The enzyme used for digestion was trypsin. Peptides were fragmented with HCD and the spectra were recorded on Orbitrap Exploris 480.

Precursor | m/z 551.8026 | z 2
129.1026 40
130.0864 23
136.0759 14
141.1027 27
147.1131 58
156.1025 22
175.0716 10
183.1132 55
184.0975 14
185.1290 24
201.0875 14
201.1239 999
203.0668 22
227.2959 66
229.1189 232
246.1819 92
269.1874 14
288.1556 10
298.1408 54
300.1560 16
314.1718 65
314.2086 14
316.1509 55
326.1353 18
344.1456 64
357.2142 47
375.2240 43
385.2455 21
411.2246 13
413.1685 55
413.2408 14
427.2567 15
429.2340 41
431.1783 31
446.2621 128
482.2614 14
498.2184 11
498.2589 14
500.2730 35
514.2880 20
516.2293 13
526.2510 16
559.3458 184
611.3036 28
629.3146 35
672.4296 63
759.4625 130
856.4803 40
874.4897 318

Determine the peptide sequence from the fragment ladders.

The precursor is at m/z 551.8026, its charge is 2+, and its neutral mass is 1101.591 Da.

Series: y; read from: C-terminus; start: water plus a proton (19.018):
y1 147.1131: +128.0953 = K
y2 246.1819: +99.0688 = V
y3 375.2240: +129.0421 = E
y4 446.2621: +71.0381 = A
y5 559.3458: +113.0837 = L/I
y6 672.4296: +113.0838 = L/I
y7 759.4625: +87.0329 = S
y8 874.4897: +115.0272 = D
MH+ exceeds the last y ion by 228.11, corresponding to a gap, perhaps D + L/I, or E + V, or M + P

Series: b; read from: N-terminus; start: a proton (1.007):
b2 229.1189: +228.1116 = a gap, perhaps D + L/I, or E + V, or M + P
b3 344.1456: +115.0267 = D
b4 431.1783: +87.0327 = S

Reading, N- to C-terminus: (228.1116 Da)DSLLAEVK (unresolved stretches are given as masses). Leu and Ile weigh the same, so both are written L.

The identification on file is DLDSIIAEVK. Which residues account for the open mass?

DL weighs 228.111, for the gap of 228.1116.
Total: 1101.592 Da calculated, 1101.591 Da from the precursor.

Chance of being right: 0.99
Marked peaks: {"y1-H2O": 129.1026, "y1-NH3": 130.0864, "y1": 147.1131, "DS-CO internal": 175.0716, "IA internal": 185.1290, "AE internal": 201.0875, "a2": 201.1239, "DS internal": 203.0668, "b2": 229.1189, "y2": 246.1819, "AEV internal": 300.1560, "IAE internal": 314.1718, "SII internal": 314.2086, "a3": 316.1509, "b3-H2O": 326.1353, "b3": 344.1456, "y3-H2O": 357.2142, "y3": 375.2240, "SIIA internal": 385.2455, "b4-H2O": 413.1685, "IAEV internal": 413.2408, "IIAE internal": 427.2567, "y4-NH3": 429.2340, "b4": 431.1783, "y4": 446.2621, "b5-H2O": 526.2510, "y5": 559.3458, "y6": 672.4296, "y7": 759.4625, "y8-H2O": 856.4803, "y8": 874.4897}